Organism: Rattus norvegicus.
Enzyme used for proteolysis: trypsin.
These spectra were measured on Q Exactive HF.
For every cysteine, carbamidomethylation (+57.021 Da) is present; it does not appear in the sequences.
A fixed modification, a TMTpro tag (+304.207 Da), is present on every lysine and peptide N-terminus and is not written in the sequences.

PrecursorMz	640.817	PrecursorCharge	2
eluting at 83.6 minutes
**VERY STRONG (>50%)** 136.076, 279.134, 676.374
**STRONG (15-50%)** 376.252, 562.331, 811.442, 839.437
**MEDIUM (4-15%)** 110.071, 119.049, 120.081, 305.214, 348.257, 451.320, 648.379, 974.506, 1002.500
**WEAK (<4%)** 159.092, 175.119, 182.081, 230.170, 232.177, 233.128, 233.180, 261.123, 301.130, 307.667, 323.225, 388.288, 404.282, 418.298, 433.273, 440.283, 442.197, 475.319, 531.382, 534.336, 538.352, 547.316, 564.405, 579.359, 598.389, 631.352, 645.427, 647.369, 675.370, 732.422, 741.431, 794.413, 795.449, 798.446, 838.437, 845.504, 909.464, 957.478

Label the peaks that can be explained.
182.081,y1
279.134,y2
442.197,y3
376.252,b1
562.331,b2
676.374,b3
839.437,b4
1002.500,b5
261.123,y2-H2O
348.257,a1
534.336,a2
648.379,a3
811.442,a4
974.506,a5
301.130,int(WN)
136.076,immonium Y
159.092,immonium W
305.214,tag ion

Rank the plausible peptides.
AWNYYPY
Probability: 98%